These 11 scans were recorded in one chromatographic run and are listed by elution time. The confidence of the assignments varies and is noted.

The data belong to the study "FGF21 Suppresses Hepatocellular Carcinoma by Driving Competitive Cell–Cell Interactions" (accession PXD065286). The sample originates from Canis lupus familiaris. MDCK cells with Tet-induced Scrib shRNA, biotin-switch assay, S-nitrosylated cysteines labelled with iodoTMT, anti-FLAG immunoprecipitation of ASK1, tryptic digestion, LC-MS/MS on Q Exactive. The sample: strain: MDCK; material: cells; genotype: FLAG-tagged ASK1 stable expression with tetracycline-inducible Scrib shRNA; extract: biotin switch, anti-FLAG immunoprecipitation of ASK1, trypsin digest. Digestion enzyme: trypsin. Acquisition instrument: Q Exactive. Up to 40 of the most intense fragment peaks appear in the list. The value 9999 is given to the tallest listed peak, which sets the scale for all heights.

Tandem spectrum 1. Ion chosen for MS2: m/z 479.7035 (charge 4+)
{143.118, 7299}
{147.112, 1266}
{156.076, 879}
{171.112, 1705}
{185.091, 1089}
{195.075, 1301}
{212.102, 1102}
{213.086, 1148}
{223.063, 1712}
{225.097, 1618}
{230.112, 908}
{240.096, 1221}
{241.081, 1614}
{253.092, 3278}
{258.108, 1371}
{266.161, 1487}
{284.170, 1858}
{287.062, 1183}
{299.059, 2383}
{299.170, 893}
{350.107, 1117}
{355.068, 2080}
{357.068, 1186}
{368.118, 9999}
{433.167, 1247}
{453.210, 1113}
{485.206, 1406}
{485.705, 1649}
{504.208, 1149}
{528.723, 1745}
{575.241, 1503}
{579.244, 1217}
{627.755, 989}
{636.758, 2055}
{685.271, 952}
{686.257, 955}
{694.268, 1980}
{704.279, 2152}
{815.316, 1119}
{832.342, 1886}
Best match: AVQETDDTSHQEAAC[+45.9877]HK [90%]
Precursor neutral mass: 1914.785 Da
Fragment ions:
* 147.112 = y1
* 284.170 = y2
* 433.167 = y3
* 504.208 = y4
* 575.241 = y5
* 704.279 = y6
* 832.342 = y7
* 485.206 = y8++
* 528.723 = y9++
* 579.244 = y10++
* 636.758 = y11++
* 694.268 = y12++
* 171.112 = b2
* 299.170 = b3
* 266.161 = y2-H2O
* 815.316 = y7-NH3
* 627.755 = y11-H2O++
* 685.271 = y12-H2O++
* 143.118 = a2
* 225.097 = int. SH
* 230.112 = int. QE-CO
* 240.096 = int. QE-H2O
* 258.108 = int. QE
* 287.062 = int. C[+45.9877]H
* 485.705 = y8++ isotope

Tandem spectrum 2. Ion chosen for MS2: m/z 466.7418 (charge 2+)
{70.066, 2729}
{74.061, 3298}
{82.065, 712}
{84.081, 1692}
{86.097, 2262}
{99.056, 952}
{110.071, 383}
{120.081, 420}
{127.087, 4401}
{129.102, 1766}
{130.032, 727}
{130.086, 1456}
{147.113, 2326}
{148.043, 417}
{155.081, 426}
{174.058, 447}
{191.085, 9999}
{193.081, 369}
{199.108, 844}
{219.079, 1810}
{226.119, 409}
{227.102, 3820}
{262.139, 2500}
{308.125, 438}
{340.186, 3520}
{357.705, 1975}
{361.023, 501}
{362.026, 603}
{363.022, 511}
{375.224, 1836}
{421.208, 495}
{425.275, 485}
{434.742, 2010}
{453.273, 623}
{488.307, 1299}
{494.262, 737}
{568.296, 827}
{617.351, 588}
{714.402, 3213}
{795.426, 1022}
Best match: M[+15.9949]APEIIDK [99%]
Error: +0.6 ppm; Share of listed intensity explained: 74%; Precursor neutral mass: 931.469 Da; Stretches of unproven order: M1-A2
Fragment ions:
* 147.113 = y1
* 262.139 = y2
* 375.224 = y3
* 488.307 = y4
* 617.351 = y5
* 714.402 = y6
* 357.705 = y6++
* 219.079 = b2
* 129.102 = y1-H2O
* 130.086 = y1-NH3
* 155.081 = b2-CH4SO
* 494.262 = b5-CH4SO
* 191.085 = a2
* 434.742 = precursor-CH4SO++
* 199.108 = int. PE-CO
* 227.102 = int. PE
* 340.186 = int. PEI
* 453.273 = int. PEII
* 568.296 = int. PEIID
* 70.066 = imm. P
* 84.081 = imm. K-NH3
* 86.097 = imm. L/I

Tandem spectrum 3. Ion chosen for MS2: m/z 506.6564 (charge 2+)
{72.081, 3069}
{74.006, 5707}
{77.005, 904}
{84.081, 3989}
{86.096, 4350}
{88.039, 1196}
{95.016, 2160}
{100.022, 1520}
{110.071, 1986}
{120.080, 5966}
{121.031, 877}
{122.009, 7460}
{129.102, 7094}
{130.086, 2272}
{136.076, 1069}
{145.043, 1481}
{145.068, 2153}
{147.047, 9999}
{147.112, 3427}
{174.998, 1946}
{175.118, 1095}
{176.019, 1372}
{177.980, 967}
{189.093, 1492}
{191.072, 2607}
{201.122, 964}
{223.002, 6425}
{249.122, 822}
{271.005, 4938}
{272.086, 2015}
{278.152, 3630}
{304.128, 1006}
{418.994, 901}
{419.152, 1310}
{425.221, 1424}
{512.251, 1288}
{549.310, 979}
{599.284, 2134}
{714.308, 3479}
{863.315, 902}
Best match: C[+45.9877]C[+45.9877]DSSFMK [90%]
Precursor neutral mass: 1011.298 Da
Fragment ions:
* 147.112 = y1
* 278.152 = y2
* 425.221 = y3
* 512.251 = y4
* 599.284 = y5
* 714.308 = y6
* 863.315 = y7
* 129.102 = y1-H2O
* 130.086 = y1-NH3
* 122.009 = a1
* 271.005 = a2
* 84.081 = imm. K-NH3
* 88.039 = imm. D
* 120.080 = imm. F

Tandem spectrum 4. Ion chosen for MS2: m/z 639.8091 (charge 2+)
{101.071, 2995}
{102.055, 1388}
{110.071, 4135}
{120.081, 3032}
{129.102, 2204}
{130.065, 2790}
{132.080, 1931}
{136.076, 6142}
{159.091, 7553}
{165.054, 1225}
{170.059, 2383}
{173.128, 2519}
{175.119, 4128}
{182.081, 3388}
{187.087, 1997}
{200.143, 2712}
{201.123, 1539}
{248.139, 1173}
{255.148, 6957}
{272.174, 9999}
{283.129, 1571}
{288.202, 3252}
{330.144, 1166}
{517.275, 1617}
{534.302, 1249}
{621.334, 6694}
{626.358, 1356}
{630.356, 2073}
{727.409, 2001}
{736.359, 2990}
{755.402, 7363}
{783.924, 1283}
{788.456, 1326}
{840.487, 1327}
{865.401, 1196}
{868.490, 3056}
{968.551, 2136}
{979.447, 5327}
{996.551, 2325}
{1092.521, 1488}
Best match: WLNEN[+0.9840]SYVPR [99%]
Error: -0.3 ppm; Share of listed intensity explained: 47%; Precursor neutral mass: 1277.604 Da; Stretches of unproven order: Y7-V8
Fragment ions:
* 175.119 = y1
* 272.174 = y2
* 534.302 = y4
* 621.334 = y5
* 736.359 = y6
* 865.401 = y7
* 979.447 = y8
* 1092.521 = y9
* 255.148 = y2-NH3
* 517.275 = y4-NH3
* 102.055 = imm. E
* 136.076 = imm. Y
* 159.091 = imm. W

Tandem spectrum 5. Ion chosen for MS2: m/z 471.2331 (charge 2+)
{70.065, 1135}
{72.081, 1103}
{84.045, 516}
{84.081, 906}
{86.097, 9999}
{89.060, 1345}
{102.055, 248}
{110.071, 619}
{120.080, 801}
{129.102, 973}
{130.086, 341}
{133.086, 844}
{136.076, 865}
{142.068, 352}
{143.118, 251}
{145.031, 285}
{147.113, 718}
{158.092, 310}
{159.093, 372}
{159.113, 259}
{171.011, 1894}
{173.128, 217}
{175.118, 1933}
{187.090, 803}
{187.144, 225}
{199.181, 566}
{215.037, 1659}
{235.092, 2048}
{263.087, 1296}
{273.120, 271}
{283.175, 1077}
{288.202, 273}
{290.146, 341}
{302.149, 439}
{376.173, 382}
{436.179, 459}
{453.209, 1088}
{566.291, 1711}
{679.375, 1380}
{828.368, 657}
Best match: LC[+45.9877]ILYDR [90%]
Precursor neutral mass: 940.452 Da
Fragment ions:
* 175.118 = y1
* 290.146 = y2
* 453.209 = y3
* 566.291 = y4
* 679.375 = y5
* 828.368 = y6
* 263.087 = b2
* 376.173 = b3
* 158.092 = y1-NH3
* 273.120 = y2-NH3
* 436.179 = y3-NH3
* 235.092 = a2
* 86.097 = imm. L/I
* 136.076 = imm. Y

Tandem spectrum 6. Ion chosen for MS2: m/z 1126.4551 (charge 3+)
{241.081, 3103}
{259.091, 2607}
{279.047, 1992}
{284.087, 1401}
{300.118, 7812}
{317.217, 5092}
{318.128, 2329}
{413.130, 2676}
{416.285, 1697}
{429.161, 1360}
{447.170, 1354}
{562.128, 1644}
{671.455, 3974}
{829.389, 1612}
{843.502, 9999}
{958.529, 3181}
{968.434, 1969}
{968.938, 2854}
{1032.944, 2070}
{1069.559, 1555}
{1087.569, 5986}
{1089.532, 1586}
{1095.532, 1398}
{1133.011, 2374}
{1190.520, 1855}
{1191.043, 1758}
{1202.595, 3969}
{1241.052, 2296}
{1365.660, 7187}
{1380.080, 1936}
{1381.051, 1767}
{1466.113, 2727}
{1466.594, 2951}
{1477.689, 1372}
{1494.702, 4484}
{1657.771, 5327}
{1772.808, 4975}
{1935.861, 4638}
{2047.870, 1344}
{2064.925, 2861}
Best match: STEEGDC[+45.9877]ETDSLEYDYEYDEN[+0.9840]GDRVVLGK [90%]
Precursor neutral mass: 3376.343 Da
Fragment ions:
* 317.217 = y3
* 416.285 = y4
* 671.455 = y6
* 843.502 = y8
* 958.529 = y9
* 1087.569 = y10
* 1202.595 = y11
* 1365.660 = y12
* 1494.702 = y13
* 1657.771 = y14
* 829.389 = y14++
* 1772.808 = y15
* 1935.861 = y16
* 968.434 = y16++
* 1032.944 = y17++
* 1133.011 = y19++
* 1190.520 = y20++
* 1241.052 = y21++
* 1380.080 = y23++
* 318.128 = b3
* 447.170 = b4
* 1069.559 = y10-H2O
* 1477.689 = y13-NH3
* 2047.870 = y17-NH3
* 300.118 = b3-H2O
* 429.161 = b4-H2O
* 241.081 = int. EE-H2O
* 259.091 = int. EE
* 279.047 = int. C[+45.9877]E
* 968.938 = y16++ isotope

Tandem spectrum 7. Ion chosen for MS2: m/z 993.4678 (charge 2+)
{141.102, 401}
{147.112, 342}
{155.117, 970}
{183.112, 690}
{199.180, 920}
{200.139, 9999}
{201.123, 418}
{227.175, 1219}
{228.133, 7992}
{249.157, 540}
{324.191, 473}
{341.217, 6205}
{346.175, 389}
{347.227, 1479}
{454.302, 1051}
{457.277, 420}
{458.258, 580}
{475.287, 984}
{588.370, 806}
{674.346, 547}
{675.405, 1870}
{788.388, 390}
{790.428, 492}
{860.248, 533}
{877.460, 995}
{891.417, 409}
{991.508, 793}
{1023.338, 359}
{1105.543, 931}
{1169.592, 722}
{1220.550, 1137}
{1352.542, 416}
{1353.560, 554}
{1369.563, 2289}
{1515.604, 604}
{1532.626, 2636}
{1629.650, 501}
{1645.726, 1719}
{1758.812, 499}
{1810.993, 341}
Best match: NIILYC[+45.9877]DNNSDSLQSLK [90%]
Precursor neutral mass: 1984.921 Da
Fragment ions:
* 147.112 = y1
* 347.227 = y3
* 475.287 = y4
* 588.370 = y5
* 675.405 = y6
* 790.428 = y7
* 877.460 = y8
* 991.508 = y9
* 1105.543 = y10
* 1369.563 = y12
* 1532.626 = y13
* 1645.726 = y14
* 1758.812 = y15
* 228.133 = b2
* 341.217 = b3
* 454.302 = b4
* 457.277 = y4-H2O
* 458.258 = y4-NH3
* 1352.542 = y12-NH3
* 1515.604 = y13-NH3
* 324.191 = b3-NH3
* 200.139 = a2
* 183.112 = int. SL-H2O
* 199.180 = int. II-CO
* 201.123 = int. SL
* 227.175 = int. II

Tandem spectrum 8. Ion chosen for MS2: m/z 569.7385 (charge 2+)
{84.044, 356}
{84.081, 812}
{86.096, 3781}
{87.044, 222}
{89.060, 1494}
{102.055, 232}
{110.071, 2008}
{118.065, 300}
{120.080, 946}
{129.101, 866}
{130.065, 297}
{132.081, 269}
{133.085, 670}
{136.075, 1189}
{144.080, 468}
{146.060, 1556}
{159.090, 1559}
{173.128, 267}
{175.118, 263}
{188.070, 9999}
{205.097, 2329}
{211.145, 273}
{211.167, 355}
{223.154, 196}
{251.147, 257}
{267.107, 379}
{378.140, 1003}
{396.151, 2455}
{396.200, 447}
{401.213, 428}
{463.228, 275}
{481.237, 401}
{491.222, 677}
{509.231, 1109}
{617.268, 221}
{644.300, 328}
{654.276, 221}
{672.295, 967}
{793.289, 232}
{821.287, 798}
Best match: EEHLYC[+45.9877]IW [90%]
Precursor neutral mass: 1137.462 Da
Fragment ions:
* 205.097 = y1
* 396.151 = b3
* 509.231 = b4
* 672.295 = b5
* 821.287 = b6
* 378.140 = b3-H2O
* 491.222 = b4-H2O
* 654.276 = b5-H2O
* 102.055 = a1
* 481.237 = a4
* 644.300 = a5
* 223.154 = int. HL-CO
* 251.147 = int. HL
* 267.107 = int. EH
* 84.044 = imm. E-H2O
* 86.096 = imm. L/I
* 110.071 = imm. H
* 136.075 = imm. Y
* 159.090 = imm. W

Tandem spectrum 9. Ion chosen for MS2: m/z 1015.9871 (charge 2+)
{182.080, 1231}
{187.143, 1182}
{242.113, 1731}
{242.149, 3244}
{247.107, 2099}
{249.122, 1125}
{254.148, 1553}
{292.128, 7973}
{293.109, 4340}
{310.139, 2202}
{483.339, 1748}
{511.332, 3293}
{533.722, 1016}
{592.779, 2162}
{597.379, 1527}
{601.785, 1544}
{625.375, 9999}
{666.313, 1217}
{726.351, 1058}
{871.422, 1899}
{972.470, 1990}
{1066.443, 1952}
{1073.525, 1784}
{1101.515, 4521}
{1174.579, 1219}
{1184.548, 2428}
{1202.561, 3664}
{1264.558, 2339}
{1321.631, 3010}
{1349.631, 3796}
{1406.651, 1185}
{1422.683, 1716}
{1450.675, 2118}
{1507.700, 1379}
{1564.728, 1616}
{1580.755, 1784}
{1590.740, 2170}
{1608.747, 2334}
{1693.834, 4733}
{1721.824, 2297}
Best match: RLAGINPC[+45.9877]TETFTGTLQY [90%]
Precursor neutral mass: 2029.960 Da
Fragment ions:
* 182.080 = y1
* 310.139 = y2
* 511.332 = b5
* 625.375 = b6
* 871.422 = b8
* 972.470 = b9
* 1101.515 = b10
* 1202.561 = b11
* 601.785 = b11++
* 1349.631 = b12
* 1450.675 = b13
* 1507.700 = b14
* 1608.747 = b15
* 1721.824 = b16
* 292.128 = y2-H2O
* 293.109 = y2-NH3
* 1184.548 = b11-H2O
* 592.779 = b11-H2O++
* 666.313 = b12-H2O++
* 1590.740 = b15-H2O
* 483.339 = a5
* 597.379 = a6
* 1073.525 = a10
* 1321.631 = a12
* 1422.683 = a13
* 1580.755 = a15
* 1693.834 = a16
* 242.149 = int. LQ
* 249.122 = int. TF

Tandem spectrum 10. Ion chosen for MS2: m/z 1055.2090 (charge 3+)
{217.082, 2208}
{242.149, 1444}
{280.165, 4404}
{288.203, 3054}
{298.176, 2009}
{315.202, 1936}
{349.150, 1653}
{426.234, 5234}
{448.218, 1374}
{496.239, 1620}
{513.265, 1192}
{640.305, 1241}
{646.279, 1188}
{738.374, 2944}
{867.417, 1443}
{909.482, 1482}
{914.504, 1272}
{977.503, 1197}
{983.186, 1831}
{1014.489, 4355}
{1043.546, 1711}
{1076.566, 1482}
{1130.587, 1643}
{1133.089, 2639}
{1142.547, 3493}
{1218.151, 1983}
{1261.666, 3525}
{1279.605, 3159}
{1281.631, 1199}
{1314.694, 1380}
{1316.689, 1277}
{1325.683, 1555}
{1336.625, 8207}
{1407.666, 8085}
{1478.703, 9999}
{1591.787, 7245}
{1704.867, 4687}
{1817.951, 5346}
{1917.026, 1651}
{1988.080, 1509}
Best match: SEPSLQSGINYAVLLLAAGHQFESSFELR [99%]
Error: +2.1 ppm; Share of listed intensity explained: 87%; Precursor neutral mass: 3162.605 Da; Specificity: one end was not made by the enzyme; Stretches of unproven order: S1-E2, P3-L5, G8-I9, N10-A12, S24-E27, L28-R29
Fragment ions:
* 288.203 = y2
* 738.374 = y6
* 867.417 = y7
* 1014.489 = y8
* 1142.547 = y9
* 1279.605 = y10
* 640.305 = y10++
* 1336.625 = y11
* 1407.666 = y12
* 1478.703 = y13
* 1591.787 = y14
* 1704.867 = y15
* 1817.951 = y16
* 909.482 = y16++
* 1917.026 = y17
* 1133.089 = y20++
* 1218.151 = y22++
* 1261.666 = y23++
* 1325.683 = y24++
* 983.186 = y27+++
* 217.082 = b2
* 1316.689 = y24-H2O++
* 496.239 = b5-H2O
* 242.149 = int. LQ
* 280.165 = int. PSL-H2O
* 298.176 = int. PSL
* 349.150 = int. NYA
* 426.234 = int. PSLQ
* 448.218 = int. GINY
* 513.265 = int. PSLQS

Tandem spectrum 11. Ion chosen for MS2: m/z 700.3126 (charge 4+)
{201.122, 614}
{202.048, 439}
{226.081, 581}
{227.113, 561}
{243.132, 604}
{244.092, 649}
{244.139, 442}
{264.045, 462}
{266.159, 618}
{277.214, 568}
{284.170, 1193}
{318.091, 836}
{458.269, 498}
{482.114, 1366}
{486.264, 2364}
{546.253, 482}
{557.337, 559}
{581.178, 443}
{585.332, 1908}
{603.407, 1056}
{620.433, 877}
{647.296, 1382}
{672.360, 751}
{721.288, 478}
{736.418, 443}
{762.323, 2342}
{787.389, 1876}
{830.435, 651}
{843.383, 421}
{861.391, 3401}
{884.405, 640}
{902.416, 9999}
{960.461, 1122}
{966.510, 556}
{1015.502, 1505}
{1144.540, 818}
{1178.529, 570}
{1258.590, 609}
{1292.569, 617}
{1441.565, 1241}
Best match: SRLEVSDDLENVC[+45.9877]NW[+31.9898]VVDTC[+45.9877]LHK [40%]
Precursor neutral mass: 2797.221 Da
Fragment ions:
* 284.170 = y2
* 546.253 = y4
* 647.296 = y5
* 762.323 = y6
* 861.391 = y7
* 960.461 = y8
* 1178.529 = y9
* 1292.569 = y10
* 1441.565 = y11
* 721.288 = y11++
* 244.139 = b2
* 486.264 = b4
* 585.332 = b5
* 672.360 = b6
* 787.389 = b7
* 902.416 = b8
* 1015.502 = b9
* 1144.540 = b10
* 1258.590 = b11
* 266.159 = y2-H2O
* 843.383 = y7-H2O
* 227.113 = b2-NH3
* 884.405 = b8-H2O
* 458.269 = a4
* 557.337 = a5
* 226.081 = int. EN-H2O
* 243.132 = int. LE
* 244.092 = int. EN
* 264.045 = int. C[+45.9877]N
* 318.091 = int. SDD
* 482.114 = int. C[+45.9877]NW[+31.9898]
* 581.178 = int. VC[+45.9877]NW[+31.9898]